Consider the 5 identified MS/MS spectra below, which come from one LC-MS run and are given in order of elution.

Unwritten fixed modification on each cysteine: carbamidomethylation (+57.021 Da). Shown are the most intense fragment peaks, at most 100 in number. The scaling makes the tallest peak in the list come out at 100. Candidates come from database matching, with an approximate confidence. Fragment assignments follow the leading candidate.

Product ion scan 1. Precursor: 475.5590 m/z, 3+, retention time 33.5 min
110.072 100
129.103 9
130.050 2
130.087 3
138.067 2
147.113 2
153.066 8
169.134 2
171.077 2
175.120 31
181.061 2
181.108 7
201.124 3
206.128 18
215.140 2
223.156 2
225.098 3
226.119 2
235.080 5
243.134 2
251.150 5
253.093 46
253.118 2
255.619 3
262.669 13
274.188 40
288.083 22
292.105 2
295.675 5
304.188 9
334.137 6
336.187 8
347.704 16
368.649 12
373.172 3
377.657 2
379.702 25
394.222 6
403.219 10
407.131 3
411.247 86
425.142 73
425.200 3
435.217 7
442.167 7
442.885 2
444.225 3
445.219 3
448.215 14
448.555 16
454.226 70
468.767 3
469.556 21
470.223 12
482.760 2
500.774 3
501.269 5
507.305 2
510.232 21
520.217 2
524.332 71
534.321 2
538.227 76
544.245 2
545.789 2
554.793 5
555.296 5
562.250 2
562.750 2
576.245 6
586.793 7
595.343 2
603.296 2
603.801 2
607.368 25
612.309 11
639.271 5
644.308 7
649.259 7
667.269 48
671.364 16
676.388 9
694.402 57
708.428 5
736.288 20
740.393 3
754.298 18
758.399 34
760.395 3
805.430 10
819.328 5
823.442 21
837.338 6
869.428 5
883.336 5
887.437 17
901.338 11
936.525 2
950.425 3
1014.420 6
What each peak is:
175.120  y(1)
274.188  y(2)
411.247  y(3)
206.128  y(3)++
524.332  y(4)
262.669  y(4)++
671.364  y(5)
336.187  y(5)++
758.399  y(6)
379.702  y(6)++
887.437  y(7)
444.225  y(7)++
586.793  y(10)++
644.308  y(11)++
253.093  b(2)
425.142  b(4)
538.227  b(5)
667.269  b(6)
334.137  b(6)++
754.298  b(7)
377.657  b(7)++
901.338  b(8)
1014.420  b(9)
576.245  b(10)++
394.222  y(3)-NH3
507.305  y(4)-NH3
607.368  y(5)-CH4SO
304.188  y(5)-CH4SO++
694.402  y(6)-CH4SO
740.393  y(6)-H2O
347.704  y(6)-CH4SO++
823.442  y(7)-CH4SO
869.428  y(7)-H2O
435.217  y(7)-H2O++
936.525  y(8)-CH4SO
554.793  y(10)-CH4SO++
612.309  y(11)-CH4SO++
235.080  b(2)-H2O
292.105  b(3)-H2O
407.131  b(4)-H2O
520.217  b(5)-H2O
649.259  b(6)-H2O
736.288  b(7)-H2O
368.649  b(7)-H2O++
837.338  b(8)-CH4SO
442.167  b(8)-H2O++
950.425  b(9)-CH4SO
225.098  a(2)
510.232  a(5)
639.271  a(6)
454.226  precursor-CH4SO+++
469.556  precursor-H2O+++
215.140  int IE-CO
223.156  int LH-CO
243.134  int IE
251.150  int LH
288.083  int DGD
110.072  imm. H
555.296  y(10)-CH4SO++ 13C
Call: HDGDIESM(ox)LHVR (confidence 99%)
Calculated mass: 1423.6514 Da | Precursor mass error: +2.6 ppm | Organism: Homo sapiens

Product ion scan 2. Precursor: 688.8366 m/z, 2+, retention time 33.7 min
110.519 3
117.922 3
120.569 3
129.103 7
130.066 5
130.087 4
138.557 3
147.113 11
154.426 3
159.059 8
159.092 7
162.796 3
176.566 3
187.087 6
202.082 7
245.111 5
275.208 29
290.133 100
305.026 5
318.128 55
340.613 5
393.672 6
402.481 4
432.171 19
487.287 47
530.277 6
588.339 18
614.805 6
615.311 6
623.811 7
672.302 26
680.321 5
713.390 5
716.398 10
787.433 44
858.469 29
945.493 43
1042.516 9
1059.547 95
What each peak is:
147.113  y(1)
275.208  y(2)
487.287  y(4)
588.339  y(5)
716.398  y(6)
787.433  y(7)
858.469  y(8)
945.493  y(9)
1059.547  y(10)
530.277  y(10)++
318.128  b(2)
432.171  b(3)
129.103  y(1)-H2O
130.087  y(1)-NH3
1042.516  y(10)-NH3
614.805  y(11)-NH3++
290.133  a(2)
680.321  precursor-NH3++
202.082  int NS
159.092  imm. W
615.311  y(11)-NH3++ 13C
Call: MWNSAAQTPDKK (confidence 99%)
Calculated mass: 1375.6554 Da | Precursor mass error: +2.3 ppm | Organism: Homo sapiens

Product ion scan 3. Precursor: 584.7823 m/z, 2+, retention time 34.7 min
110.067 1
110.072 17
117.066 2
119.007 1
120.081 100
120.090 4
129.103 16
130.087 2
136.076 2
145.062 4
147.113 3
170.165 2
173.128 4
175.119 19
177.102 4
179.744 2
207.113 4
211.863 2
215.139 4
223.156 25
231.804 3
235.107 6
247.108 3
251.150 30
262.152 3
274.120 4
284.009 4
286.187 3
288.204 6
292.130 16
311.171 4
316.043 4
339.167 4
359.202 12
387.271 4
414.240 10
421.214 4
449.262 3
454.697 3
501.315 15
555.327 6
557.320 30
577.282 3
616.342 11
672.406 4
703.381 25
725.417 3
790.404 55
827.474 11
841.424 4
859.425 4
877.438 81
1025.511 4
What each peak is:
175.119  y(1)
288.204  y(2)
387.271  y(3)
501.315  y(4)
616.342  y(5)
703.381  y(6)
790.404  y(7)
877.438  y(8)
145.062  b(2)
292.130  b(3)
859.425  y(8)-H2O
274.120  b(3)-H2O
117.066  a(2)
207.113  int FS-CO
235.107  int FS
120.081  imm. F
Call: SGFSSSDNVLR (confidence 99%)
Calculated mass: 1167.5520 Da | Precursor mass error: -1.7 ppm | Organism: Homo sapiens

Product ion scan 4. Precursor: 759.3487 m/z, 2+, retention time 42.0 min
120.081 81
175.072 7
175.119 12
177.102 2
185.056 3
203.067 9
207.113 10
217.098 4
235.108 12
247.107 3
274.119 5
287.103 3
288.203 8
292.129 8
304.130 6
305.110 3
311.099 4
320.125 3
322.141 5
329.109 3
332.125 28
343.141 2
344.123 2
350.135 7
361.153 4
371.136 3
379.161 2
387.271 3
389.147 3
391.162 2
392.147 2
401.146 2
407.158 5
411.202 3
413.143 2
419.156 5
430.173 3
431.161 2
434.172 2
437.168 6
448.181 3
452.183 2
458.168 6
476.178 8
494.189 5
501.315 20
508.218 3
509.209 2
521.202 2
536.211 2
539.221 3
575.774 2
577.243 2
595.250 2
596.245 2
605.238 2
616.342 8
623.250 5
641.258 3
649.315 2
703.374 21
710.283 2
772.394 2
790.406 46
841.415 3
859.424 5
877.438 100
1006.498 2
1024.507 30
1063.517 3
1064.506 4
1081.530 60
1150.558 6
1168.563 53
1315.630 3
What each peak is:
175.119  y(1)
288.203  y(2)
387.271  y(3)
501.315  y(4)
616.342  y(5)
703.374  y(6)
790.406  y(7)
877.438  y(8)
1024.507  y(9)
1081.530  y(10)
1168.563  y(11)
1315.630  y(12)
203.067  b(2)
350.135  b(3)
437.168  b(4)
494.189  b(5)
641.258  b(6)
772.394  y(7)-H2O
859.424  y(8)-H2O
1006.498  y(9)-H2O
1063.517  y(10)-H2O
1064.506  y(10)-NH3
1150.558  y(11)-H2O
575.774  y(11)-H2O++
649.315  y(12)-H2O++
185.056  b(2)-H2O
332.125  b(3)-H2O
419.156  b(4)-H2O
476.178  b(5)-H2O
623.250  b(6)-H2O
710.283  b(7)-H2O
175.072  a(2)
322.141  a(3)
207.113  int SF-CO
217.098  int SF-H2O
235.108  int SF
274.119  int FSG-H2O
292.129  int FSG
379.161  int SFSG
120.081  imm. F
Call: N(deam)SFSGFSSSDNVLR (confidence 99%)
Calculated mass: 1516.6794 Da | Precursor mass error: +2.3 ppm | Organism: Homo sapiens

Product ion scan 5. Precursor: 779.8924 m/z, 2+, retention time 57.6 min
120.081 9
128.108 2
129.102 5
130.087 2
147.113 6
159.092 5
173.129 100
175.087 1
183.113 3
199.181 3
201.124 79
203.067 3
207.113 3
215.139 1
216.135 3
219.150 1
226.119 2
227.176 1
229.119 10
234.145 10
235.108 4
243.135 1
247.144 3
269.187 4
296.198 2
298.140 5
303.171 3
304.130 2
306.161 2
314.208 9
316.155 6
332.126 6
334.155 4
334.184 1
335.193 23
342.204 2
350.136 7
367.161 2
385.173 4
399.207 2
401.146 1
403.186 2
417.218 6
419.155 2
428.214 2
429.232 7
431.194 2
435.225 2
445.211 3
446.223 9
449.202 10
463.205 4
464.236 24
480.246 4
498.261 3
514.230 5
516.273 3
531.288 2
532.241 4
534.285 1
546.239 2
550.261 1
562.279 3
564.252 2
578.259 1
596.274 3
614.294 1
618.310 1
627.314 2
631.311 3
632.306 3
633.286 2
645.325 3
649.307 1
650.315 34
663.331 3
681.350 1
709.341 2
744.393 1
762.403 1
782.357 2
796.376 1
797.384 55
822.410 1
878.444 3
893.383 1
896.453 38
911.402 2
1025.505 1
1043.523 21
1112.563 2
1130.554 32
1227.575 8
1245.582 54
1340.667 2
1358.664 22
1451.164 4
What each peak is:
147.113  y(1)
234.145  y(2)
335.193  y(3)
464.236  y(4)
650.315  y(5)
797.384  y(6)
896.453  y(7)
1043.523  y(8)
1130.554  y(9)
1245.582  y(10)
1358.664  y(11)
201.124  b(2)
314.208  b(3)
429.232  b(4)
516.273  b(5)
663.331  b(6)
762.403  b(7)
129.102  y(1)-H2O
130.087  y(1)-NH3
216.135  y(2)-H2O
446.223  y(4)-H2O
632.306  y(5)-H2O
633.286  y(5)-NH3
878.444  y(7)-H2O
1025.505  y(8)-H2O
1227.575  y(10)-H2O
614.294  y(10)-H2O++
1340.667  y(11)-H2O
183.113  b(2)-H2O
296.198  b(3)-H2O
498.261  b(5)-H2O
645.325  b(6)-H2O
744.393  b(7)-H2O
173.129  a(2)
199.181  int LI-CO
203.067  int DS
207.113  int SF-CO
219.150  int FV-CO
227.176  int LI
229.119  int ID
235.108  int SF
247.144  int FV
306.161  int FW-CO
332.126  int DSF-H2O
334.155  int FW
342.204  int LID
350.136  int DSF
449.202  int DSFV
120.081  imm. F
159.092  imm. W
Call: SLIDSFVFWETSK (confidence 99%)
Calculated mass: 1557.7715 Da | Precursor mass error: -0.8 ppm | Organism: Homo sapiens

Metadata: The specimen is from Homo sapiens. The fragments were produced by HCD.